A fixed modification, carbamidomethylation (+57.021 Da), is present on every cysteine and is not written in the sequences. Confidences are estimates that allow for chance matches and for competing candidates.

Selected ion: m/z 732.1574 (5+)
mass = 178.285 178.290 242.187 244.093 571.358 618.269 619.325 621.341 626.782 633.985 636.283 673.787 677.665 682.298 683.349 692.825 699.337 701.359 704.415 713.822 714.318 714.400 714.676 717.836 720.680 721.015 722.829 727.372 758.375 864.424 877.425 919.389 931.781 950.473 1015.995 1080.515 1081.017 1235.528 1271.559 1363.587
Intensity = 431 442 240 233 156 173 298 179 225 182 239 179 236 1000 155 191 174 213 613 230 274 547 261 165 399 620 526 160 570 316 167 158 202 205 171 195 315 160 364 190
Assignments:
y17^2 950.47
y17^3 633.99
y18^2 1016.00
y18^3 677.67
y19^2 1080.52
y19^3 720.68
y20^3 758.38
y23^3 877.43
y24^3 931.78
b7 701.36
b8 864.42
b11 1271.56
b11^2 636.28
b12^2 692.83
b7-H2O 683.35
internal-GEG 244.09
y19^3+i 721.02
y19^2+i 1081.02
Rank 1: RAEGISSYYDELIEMTSYWHLLGEGTHTVNGK
Confidence in the match: high
Modifications: none; Precursor error: +6.9 ppm; Bonds covered: 8 of 31; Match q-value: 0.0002; Source protein: Ribonucleoside-diphosphate reductase 1 subunit beta (nrdB, P69925); Residues: 150-181; Neutral mass: 3655.751 Da; Order not fixed by the main ion series: R1-S7, D10-E11, T16-K32

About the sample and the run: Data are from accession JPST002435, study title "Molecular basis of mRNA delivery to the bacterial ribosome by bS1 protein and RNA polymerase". The sample material stems from Escherichia coli. Sample details: fraction: peptide SEC fraction 6. Cleaved with trypsin. Measured on Orbitrap Fusion Lumos (HCD).